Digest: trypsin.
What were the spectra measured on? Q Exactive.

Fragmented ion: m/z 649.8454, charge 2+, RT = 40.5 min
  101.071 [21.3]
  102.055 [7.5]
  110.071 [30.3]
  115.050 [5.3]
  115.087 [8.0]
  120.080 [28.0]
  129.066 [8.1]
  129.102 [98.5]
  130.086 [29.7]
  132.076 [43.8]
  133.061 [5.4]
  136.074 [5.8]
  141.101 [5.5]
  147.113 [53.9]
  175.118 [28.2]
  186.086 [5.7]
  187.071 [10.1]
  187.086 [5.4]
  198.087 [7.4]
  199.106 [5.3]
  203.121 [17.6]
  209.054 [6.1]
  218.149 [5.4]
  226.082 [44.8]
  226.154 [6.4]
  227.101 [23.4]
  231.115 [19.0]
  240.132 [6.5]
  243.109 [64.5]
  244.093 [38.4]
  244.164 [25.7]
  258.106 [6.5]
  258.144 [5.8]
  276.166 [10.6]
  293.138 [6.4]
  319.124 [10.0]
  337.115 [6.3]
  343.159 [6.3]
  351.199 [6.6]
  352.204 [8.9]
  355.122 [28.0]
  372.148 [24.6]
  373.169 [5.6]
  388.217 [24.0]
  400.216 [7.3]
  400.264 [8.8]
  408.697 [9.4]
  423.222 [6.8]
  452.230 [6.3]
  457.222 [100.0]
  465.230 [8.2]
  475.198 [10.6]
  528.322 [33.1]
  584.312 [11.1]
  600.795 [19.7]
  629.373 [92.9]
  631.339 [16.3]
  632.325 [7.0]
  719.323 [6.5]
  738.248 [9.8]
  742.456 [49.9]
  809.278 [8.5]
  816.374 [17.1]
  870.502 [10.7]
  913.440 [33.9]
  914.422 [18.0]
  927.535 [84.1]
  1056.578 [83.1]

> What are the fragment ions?
101.071 = imm. Q; 102.055 = imm. E; 129.066 = int. GA; 129.102 = y1-H2O; 130.086 = y1-NH3; 147.113 = y1; 186.086 = int. GQ; 187.071 = int. EG; 226.082 = b2-NH3; 226.154 = y2-H2O; 243.109 = b2; 244.164 = y2; 258.106 = int. QE; 355.122 = b3-NH3; 372.148 = b3; 400.216 = int. GQIT; 400.264 = y3; 528.322 = y5; 584.312 = y11-NH3++; 629.373 = y6; 742.456 = y7; 870.502 = y8; 927.535 = y9; 1056.578 = y10

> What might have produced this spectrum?
1. NQEGQITGARPK	confident, 99%

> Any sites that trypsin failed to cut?
No missed sites.

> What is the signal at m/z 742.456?
For m/z 742.456, the assignment is y7: the last 7 residues (ITGARPK), charge 1+.

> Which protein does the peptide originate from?
BTB/POZ domain-containing protein 8 (C1H1orf146, A0A5F8A6B3, Macaca mulatta), residues 854 to 865 (shared; other genes: 2).

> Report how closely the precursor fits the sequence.
The calculated m/z comes out at 649.8442, for an error of +1.8 ppm.